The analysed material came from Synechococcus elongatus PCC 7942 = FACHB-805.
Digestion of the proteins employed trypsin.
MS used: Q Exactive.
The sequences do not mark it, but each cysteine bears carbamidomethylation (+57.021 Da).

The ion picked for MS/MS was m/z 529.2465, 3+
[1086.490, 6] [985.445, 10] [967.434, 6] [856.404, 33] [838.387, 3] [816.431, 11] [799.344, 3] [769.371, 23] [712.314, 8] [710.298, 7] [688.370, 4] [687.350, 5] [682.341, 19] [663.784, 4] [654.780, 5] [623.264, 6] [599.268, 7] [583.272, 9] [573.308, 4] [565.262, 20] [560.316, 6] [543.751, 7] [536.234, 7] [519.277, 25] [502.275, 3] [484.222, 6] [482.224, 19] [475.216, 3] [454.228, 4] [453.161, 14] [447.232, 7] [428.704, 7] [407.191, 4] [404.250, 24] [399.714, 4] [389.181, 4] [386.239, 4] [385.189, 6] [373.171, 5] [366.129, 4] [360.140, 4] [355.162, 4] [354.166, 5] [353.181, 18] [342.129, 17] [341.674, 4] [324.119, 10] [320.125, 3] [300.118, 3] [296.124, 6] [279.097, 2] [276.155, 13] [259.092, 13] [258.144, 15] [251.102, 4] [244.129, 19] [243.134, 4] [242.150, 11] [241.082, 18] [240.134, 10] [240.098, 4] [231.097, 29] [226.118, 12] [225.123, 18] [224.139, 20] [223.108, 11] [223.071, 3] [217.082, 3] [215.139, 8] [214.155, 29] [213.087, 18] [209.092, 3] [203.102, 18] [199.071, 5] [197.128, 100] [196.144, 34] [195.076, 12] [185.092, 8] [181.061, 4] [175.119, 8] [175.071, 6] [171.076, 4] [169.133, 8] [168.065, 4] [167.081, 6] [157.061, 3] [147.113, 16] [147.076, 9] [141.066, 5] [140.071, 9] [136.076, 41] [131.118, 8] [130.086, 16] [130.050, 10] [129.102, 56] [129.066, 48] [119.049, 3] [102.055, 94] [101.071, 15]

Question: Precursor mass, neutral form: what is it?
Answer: 1584.718 Da [(m/z − 1.00728) × 3].

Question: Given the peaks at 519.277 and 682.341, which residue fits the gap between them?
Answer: The gap equals 163.064 and corresponds to tyrosine (Y), which has a residue mass of 163.063.

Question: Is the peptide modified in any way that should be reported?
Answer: No, nothing to report.

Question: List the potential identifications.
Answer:
#1 QIEETESSYDKEK, 99%

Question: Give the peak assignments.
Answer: 102.055 is immonium E | 129.102 is y1-H2O | 136.076 is immonium Y | 856.404 is y7 | 214.155 is a2 | 519.277 is y4 | 404.250 is y3 | 769.371 is y6 | 224.139 is b2-H2O | 482.224 is b4-H2O | 682.341 is y5 | 225.123 is b2-NH3 | 353.181 is b3-H2O | 342.129 is int. EET-H2O | 130.086 is y1-NH3 | 147.113 is y1 | 258.144 is y2-H2O | 101.071 is a1 | 453.161 is int. SSYD | 276.155 is y2 | 242.150 is b2 | 985.445 is y8 | 583.272 is b5-H2O | 712.314 is b6-H2O | 543.751 is y9++ | 536.234 is int. YDKE | 599.268 is y10-H2O++ | 428.704 is y7++ | 484.222 is y8-H2O++ | 385.189 is y6++ | 1086.490 is y9 | 967.434 is y8-H2O | 354.166 is b3-NH3 | 373.171 is int. DKE | 407.191 is int. YDK | 366.129 is int. SYD | 386.239 is y3-H2O | 360.140 is int. EET | 663.784 is y11-H2O++ | 355.162 is int. DKE-H2O | 341.674 is y5++ | 799.344 is b7-H2O | 838.387 is y7-H2O
Apparently also in the isolation window: LQQQLSQGR, charge 2, m/z 529.29; its peaks: 175.119 is y1 | 447.232 is y4 | 560.316 is y5 | 688.370 is y6 | 816.431 is y7